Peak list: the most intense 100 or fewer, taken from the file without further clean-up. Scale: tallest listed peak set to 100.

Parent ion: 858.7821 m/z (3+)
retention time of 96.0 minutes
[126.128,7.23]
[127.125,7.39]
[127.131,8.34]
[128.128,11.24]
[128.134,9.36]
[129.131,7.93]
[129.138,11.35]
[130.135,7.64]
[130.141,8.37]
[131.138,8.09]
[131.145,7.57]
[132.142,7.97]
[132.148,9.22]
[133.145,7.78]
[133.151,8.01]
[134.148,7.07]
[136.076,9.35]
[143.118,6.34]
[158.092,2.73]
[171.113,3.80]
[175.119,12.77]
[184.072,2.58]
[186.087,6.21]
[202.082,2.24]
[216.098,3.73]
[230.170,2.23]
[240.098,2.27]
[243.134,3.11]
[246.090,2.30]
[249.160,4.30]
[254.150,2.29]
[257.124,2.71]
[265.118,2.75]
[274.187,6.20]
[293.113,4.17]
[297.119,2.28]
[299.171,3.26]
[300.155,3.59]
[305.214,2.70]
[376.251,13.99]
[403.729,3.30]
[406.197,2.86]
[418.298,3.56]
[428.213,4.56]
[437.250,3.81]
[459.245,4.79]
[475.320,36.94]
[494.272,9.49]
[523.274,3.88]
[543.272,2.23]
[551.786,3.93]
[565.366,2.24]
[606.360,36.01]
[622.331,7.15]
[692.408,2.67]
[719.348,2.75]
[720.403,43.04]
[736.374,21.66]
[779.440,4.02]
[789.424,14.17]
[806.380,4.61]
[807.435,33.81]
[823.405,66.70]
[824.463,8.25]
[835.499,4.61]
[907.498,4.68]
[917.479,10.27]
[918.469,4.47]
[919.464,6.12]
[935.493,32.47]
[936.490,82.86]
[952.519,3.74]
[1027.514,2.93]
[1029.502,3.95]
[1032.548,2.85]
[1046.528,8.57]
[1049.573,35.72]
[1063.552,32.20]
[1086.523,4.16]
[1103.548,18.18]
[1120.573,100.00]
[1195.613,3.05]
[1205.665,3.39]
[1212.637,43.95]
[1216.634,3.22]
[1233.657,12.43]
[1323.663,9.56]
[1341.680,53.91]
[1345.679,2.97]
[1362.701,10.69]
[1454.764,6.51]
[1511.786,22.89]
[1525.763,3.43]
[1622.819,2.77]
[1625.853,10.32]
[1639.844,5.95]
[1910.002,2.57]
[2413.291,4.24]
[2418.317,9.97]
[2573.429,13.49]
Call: (tmtpro)-AVMNSQQGIEYILSNQGYVR (very high, 99%)
Modifications: a TMTpro tag on the N-terminus
Molecular formula: C106[13C]7H181N29[15N]2O35S
Monoisotopic mass: 2573.3233 Da
Share of listed intensity explained: 91%
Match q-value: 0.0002
Neutral mass: 2573.324 Da
Order taken from the database: none
Fragment assignments: tag reporter at 126.128 | tag reporter at 127.125 | tag reporter at 127.131 | tag reporter at 128.128 | tag reporter at 128.134 | tag reporter at 129.131 | tag reporter at 129.138 | tag reporter at 130.135 | tag reporter at 130.141 | tag reporter at 131.138 | tag reporter at 131.145 | tag reporter at 132.142 | tag reporter at 132.148 | tag reporter at 133.145 | tag reporter at 133.151 | tag reporter at 134.148 | immonium Y at 136.076 | internal GI-CO at 143.118 | y1-NH3 at 158.092 | internal GI at 171.113 | y1 at 175.119 | internal NS-H2O at 184.072 | internal QG at 186.087 | internal NS at 202.082 | internal SQ at 216.098 | internal IE at 243.134 | internal MN at 246.090 | internal QQ at 257.124 | internal EY-CO at 265.118 | y2 at 274.187 | internal EY at 293.113 | internal QGI at 299.171 | internal GIE at 300.155 | whole tag at 305.214 | b1 at 376.251 | internal IEY at 406.197 | internal QGIE at 428.213 | y3 at 437.250 | b2 at 475.320 | y4 at 494.272 | b3 at 606.360 | y5 at 622.331 | a4 at 692.408 | y6-NH3 at 719.348 | b4 at 720.403 | y6 at 736.374 | a5 at 779.440 | b5-H2O at 789.424 | y7-NH3 at 806.380 | b5 at 807.435 | y7 at 823.405 | a6 at 907.498 | b6-H2O at 917.479 | b6-NH3 at 918.469 | y8-NH3 at 919.464 | b6 at 935.493 | y8 at 936.490 | y9-NH3 at 1032.548 | b7-NH3 at 1046.528 | y9 at 1049.573 | b7 at 1063.552 | b8-NH3 at 1103.548 | b8 at 1120.573 | y10-NH3 at 1195.613 | a9 at 1205.665 | y10 at 1212.637 | b9-NH3 at 1216.634 | b9 at 1233.657 | y11-H2O at 1323.663 | y11 at 1341.680 | b10-NH3 at 1345.679 | b10 at 1362.701 | y12 at 1454.764 | y13 at 1511.786 | b11 at 1525.763 | y14-NH3 at 1622.819 | y14 at 1639.844

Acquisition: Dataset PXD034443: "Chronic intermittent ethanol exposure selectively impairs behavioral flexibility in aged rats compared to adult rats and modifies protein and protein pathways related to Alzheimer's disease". Source species: Rattus norvegicus. The sample: material: hippocampus; time: young adult (8 weeks old at start); tmt mix: ethanol gavage and water gavage rats; fraction: 8. Protein digestion was performed with trypsin. Acquired on Q Exactive HF.